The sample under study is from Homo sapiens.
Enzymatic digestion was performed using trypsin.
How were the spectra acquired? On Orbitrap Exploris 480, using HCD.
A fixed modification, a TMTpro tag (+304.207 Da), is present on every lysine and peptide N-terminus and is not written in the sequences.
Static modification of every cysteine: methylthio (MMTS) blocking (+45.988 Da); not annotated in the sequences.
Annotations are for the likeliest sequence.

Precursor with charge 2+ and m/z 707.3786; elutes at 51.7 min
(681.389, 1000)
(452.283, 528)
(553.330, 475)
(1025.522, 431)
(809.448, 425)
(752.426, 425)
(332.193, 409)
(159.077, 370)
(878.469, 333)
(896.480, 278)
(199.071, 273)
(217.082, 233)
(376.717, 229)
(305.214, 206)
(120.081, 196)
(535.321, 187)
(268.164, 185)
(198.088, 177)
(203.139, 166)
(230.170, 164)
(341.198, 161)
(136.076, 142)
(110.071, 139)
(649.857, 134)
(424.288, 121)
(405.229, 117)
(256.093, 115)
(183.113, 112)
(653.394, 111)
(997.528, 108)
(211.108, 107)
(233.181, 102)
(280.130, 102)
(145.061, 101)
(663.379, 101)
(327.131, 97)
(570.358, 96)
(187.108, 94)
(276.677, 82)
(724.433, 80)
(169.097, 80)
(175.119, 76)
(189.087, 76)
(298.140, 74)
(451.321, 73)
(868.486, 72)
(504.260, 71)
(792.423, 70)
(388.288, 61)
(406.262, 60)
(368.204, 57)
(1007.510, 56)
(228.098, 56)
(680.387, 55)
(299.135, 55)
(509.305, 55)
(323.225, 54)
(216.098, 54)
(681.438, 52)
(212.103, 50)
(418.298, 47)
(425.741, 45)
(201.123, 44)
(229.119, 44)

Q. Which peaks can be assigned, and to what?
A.
  120.081 immonium F
  145.061 int. GS
  159.077 int. SA
  169.097 int. VS-H2O
  187.108 int. VS
  189.087 int. SE-CO
  198.088 int. AGS-H2O
  199.071 int. SE-H2O
  201.123 int. EV-CO
  203.139 y2
  211.108 int. EV-H2O
  216.098 int. AGS
  217.082 int. SE
  229.119 int. EV
  305.214 intact tag
  424.288 a1
  452.283 b1
  535.321 b2-H2O
  553.330 b2
  653.394 a3
  663.379 b3-H2O
  681.389 b3
  724.433 a4
  752.426 b4
  792.423 b5-NH3
  809.448 b5
  868.486 a6
  878.469 b6-H2O
  896.480 b6
  997.528 a7
  1007.510 b7-H2O
  1025.522 b7

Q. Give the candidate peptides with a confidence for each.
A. FTQAGSEVSAL 0.99

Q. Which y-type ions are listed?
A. y2.

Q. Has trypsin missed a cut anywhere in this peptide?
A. There are none.

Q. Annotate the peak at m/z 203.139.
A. The m/z 203.139 peak is y2, meaning the last 2 residues (AL), charge 1+.